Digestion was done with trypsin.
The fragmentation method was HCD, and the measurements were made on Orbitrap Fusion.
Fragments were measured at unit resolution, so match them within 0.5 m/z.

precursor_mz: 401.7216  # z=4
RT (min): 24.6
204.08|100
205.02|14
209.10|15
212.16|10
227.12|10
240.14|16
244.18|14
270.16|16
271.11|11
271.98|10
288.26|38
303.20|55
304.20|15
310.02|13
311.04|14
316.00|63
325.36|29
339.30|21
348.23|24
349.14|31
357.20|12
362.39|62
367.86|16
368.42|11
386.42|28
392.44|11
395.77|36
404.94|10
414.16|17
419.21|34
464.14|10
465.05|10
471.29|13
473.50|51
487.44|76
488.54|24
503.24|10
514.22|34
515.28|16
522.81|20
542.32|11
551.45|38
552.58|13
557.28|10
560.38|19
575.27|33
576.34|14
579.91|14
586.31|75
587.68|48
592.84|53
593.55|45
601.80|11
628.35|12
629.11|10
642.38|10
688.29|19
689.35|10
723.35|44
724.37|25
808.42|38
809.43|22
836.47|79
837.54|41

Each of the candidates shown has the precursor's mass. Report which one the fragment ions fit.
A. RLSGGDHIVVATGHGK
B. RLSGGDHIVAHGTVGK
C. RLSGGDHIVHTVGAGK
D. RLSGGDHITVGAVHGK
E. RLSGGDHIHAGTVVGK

Answer E: RLSGGDHIHAGTVVGK. b and y ions matched in the spectrum: 11 for A, 12 for B, 12 for C, 11 for D and 21 for E.

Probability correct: 0.99
Explained peaks:
m/z 204.08: y2+
m/z 270.16: b2+
m/z 303.20: y3+
m/z 349.14: b10+++
m/z 357.20: b3+
m/z 362.39: b7++
m/z 414.16: b4+
m/z 419.21: b8++
m/z 471.29: b5+
m/z 487.44: b9++
m/z 503.24: y5+
m/z 522.81: b10++
m/z 542.32: y6-H2O+ or b11-H2O++
m/z 551.45: b11++
m/z 560.38: y6+
m/z 586.31: b6+
m/z 601.80: b12++
m/z 642.38: b13-H2O++
m/z 723.35: b7+
m/z 836.47: b8+
m/z 837.54: b8+ isotope